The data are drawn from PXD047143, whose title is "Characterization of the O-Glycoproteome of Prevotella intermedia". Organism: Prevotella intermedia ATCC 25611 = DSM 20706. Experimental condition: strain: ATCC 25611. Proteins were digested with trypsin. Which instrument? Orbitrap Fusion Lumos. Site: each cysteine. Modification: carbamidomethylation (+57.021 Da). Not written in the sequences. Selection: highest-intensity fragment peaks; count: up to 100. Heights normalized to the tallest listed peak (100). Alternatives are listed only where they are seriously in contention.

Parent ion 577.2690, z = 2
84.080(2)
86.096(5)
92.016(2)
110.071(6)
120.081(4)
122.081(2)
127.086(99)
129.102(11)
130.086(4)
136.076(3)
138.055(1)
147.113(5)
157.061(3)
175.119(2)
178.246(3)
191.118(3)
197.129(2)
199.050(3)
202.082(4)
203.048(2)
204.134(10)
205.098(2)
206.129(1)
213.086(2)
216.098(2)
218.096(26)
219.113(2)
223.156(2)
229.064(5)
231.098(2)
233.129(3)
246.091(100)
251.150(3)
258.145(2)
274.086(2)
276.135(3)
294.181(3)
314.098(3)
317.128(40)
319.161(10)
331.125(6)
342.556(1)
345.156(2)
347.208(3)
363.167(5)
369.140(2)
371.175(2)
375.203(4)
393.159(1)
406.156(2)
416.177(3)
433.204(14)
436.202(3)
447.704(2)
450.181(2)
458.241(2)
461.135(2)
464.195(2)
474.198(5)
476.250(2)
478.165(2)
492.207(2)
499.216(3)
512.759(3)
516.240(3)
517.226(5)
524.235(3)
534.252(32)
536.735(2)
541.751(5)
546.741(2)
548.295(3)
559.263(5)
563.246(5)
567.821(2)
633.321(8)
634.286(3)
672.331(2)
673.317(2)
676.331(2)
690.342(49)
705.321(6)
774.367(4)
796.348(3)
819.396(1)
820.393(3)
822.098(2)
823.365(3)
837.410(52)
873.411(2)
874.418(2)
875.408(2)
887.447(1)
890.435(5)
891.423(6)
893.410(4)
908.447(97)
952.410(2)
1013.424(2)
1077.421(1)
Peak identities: {"84.080": "imm(K-17)", "120.081": "imm(F)", "129.102": "y(1)-18", "130.086": "y(1)-17", "147.113": "y(1)", "191.118": "int(AF-28)", "204.134": "y(2)", "205.098": "int(FG)", "216.098": "int(TN)", "218.096": "a(2)", "219.113": "int(AF)", "246.091": "b(2)", "258.145": "int(GVT)", "276.135": "int(AFG)", "317.128": "b(3)", "319.161": "y(3)", "331.125": "int(TND)", "375.203": "int(AFGV)", "416.177": "y(4)-17", "433.204": "y(4)", "436.202": "a(4)", "464.195": "b(4)", "516.240": "y(5)-18", "517.226": "y(5)-17", "534.252": "y(5)", "633.321": "y(6)", "672.331": "y(7)-18", "673.317": "y(7)-17", "690.342": "y(7)", "819.396": "y(8)-18", "837.410": "y(8)", "890.435": "y(9)-18", "891.423": "y(9)-17", "908.447": "y(9)"}
Potential peptides:
1. [+43.0058]-AMAFGVTNDGK (0.30)
Neutral mass: 1152.523 Da